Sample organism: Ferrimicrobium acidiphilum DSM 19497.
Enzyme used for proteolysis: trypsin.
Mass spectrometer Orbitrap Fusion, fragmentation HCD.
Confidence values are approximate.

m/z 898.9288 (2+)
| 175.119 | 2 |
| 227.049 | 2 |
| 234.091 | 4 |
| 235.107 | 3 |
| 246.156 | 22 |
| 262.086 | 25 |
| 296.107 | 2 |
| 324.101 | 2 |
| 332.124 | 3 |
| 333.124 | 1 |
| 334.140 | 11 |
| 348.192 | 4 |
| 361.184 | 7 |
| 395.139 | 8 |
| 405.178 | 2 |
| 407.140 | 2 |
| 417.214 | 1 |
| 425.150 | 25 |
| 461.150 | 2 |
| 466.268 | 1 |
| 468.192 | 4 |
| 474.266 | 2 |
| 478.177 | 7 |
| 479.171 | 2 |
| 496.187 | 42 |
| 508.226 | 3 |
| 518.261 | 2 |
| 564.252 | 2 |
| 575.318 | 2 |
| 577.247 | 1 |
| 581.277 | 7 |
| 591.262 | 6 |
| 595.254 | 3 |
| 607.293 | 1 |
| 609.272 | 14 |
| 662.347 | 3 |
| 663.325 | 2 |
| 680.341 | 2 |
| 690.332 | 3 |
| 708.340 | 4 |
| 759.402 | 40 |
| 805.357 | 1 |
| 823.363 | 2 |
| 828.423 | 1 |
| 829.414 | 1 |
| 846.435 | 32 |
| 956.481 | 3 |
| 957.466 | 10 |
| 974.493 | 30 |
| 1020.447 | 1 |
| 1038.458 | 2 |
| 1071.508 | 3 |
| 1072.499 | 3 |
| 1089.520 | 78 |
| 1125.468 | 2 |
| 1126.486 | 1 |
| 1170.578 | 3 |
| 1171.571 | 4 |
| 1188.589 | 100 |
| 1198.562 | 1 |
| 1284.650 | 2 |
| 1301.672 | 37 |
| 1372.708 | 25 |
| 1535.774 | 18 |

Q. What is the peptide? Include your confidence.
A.
* TC(cam)YAIVDQSPSTIDAR 0.99

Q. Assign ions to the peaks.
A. y1 at 175.119, a2 at 234.091, int YA at 235.107, y2 at 246.156, b2 at 262.086, int C(cam)Y-CO at 296.107, int C(cam)Y at 324.101, int YAI at 348.192, y3 at 361.184, int C(cam)YA at 395.139, b3-H2O at 407.140, b3 at 425.150, a4 at 468.192, y4 at 474.266, b4-H2O at 478.177, b4 at 496.187, int C(cam)YAI at 508.226, y5 at 575.318, a5 at 581.277, b5-H2O at 591.262, b5 at 609.272, y6 at 662.347, a6 at 680.341, b6-H2O at 690.332, b6 at 708.340, y7 at 759.402, b7-H2O at 805.357, b7 at 823.363, y8-H2O at 828.423, y8-NH3 at 829.414, y8 at 846.435, y9-H2O at 956.481, y9-NH3 at 957.466, y9 at 974.493, b9-H2O at 1020.447, b9 at 1038.458, y10-H2O at 1071.508, y10-NH3 at 1072.499, y10 at 1089.520, y11-H2O at 1170.578, y11-NH3 at 1171.571, y11 at 1188.589, y12-NH3 at 1284.650, y12 at 1301.672, y13 at 1372.708, y14 at 1535.774